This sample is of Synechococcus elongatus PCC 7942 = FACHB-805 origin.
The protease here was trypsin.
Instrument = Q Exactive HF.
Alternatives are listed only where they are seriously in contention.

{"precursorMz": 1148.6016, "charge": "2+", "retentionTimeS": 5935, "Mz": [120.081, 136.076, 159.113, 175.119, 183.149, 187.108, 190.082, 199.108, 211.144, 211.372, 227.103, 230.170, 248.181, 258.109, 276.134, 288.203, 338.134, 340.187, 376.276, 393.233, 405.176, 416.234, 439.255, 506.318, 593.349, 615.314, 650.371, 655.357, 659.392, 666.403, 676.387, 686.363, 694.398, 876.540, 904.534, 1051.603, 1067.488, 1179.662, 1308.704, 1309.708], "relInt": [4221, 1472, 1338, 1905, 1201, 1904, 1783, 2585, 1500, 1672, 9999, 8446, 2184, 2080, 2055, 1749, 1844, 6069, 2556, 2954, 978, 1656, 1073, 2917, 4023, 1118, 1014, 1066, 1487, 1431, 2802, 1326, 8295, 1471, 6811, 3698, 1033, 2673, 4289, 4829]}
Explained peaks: 190.082 y2+; 393.233 b1+; 506.318 b2+; 593.349 b3+; 694.398 b4+; 904.534 b6+; 1051.603 b7+; 1179.662 b8+; 1308.704 b9+; 676.387 b4-H2O+; 666.403 a4+; 876.540 a6+; 159.113 internal VS-CO; 183.149 internal PL-CO; 187.108 internal VS; 199.108 internal TP; 211.144 internal PL; 227.103 internal EP; 258.109 internal QE; 276.134 internal FQ; 340.187 internal PEL; 405.176 internal FQE; 439.255 internal PELV; 615.314 internal PLFQE; 120.081 imm(F); 136.076 imm(Y); 230.170 intact tag; 1309.708 b9+ M+1
Match: (tmt)-YLSTPLFQEPELVSVSSNG
Confidence in the match: high, 99%
Formula: C101[13C]4H163N22[15N]O34; Monoisotopic mass: 2295.1837 Da; Mass error: +2.1 ppm; Intensity explained: 83%; From protein: Cysteine synthase (Synpcc7942_1466, Q31N73); Position in protein: 316-334; Taxon: Synechococcus elongatus; Precursor neutral mass: 2295.189 Da; Order not shown by the fragments: P5-L6, P10-S17, N18-G19